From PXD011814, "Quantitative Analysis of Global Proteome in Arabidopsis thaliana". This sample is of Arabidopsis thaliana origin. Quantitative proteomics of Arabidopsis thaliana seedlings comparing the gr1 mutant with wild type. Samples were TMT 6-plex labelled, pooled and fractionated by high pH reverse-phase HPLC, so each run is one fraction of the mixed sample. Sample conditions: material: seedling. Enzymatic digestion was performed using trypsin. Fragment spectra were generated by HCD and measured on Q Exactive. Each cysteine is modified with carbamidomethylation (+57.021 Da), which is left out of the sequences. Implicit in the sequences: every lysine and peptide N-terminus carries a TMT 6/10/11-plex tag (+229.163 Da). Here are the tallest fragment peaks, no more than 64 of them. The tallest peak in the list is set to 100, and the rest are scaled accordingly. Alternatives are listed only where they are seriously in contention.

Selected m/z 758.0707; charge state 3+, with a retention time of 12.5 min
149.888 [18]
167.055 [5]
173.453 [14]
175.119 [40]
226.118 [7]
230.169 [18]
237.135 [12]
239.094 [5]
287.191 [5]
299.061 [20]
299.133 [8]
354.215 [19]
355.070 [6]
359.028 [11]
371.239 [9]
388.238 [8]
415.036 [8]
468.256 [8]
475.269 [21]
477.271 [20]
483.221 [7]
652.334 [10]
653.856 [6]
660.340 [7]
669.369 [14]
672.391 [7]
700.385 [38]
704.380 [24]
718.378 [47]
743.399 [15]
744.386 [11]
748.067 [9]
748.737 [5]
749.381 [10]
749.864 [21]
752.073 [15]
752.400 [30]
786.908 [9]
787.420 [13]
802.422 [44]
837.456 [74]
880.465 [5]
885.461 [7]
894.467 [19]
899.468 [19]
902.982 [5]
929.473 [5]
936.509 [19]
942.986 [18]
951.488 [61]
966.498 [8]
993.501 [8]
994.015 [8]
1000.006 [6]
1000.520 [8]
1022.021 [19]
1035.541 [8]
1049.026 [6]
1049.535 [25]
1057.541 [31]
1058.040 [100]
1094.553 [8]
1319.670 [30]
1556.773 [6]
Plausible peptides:
1. GTSPQPRPQQEPAPSNPVR (0.99)
PTMs: only the fixed ones | Error: -0.9 ppm | Backbone bonds with an ion: 13 of 18 | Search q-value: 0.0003 | Stretches of unproven order: P4-Q5, P6-R7, P8-Q9, P12-A13, P14-S15
Fragment assignments:
y1 175.119
y3 371.239
y6 669.369
y8 837.456
y9 966.498
y10 1094.553
y12 1319.670
y12++ 660.340
y14++ 786.908
y16++ 899.468
y17++ 942.986
y18++ 993.501
b1 287.191
b2 388.238
b3 475.269
b5 700.385
b7++ 477.271
b10++ 653.856
b11++ 718.378
b13++ 802.422
b15++ 894.467
b16++ 951.488
b17++ 1000.006
b18++ 1049.535
y3-NH3 354.215
y4-NH3 468.256
y6-NH3 652.334
b7-NH3 936.509
b15-H2O++ 885.461
a5 672.391
parent-H2O+++ 752.073
parent-NH3+++ 752.400
int(PQ) 226.118
int(PSN) 299.133
int(PQQE) 483.221
int(PQPRPQ) 704.380
intact tag 230.169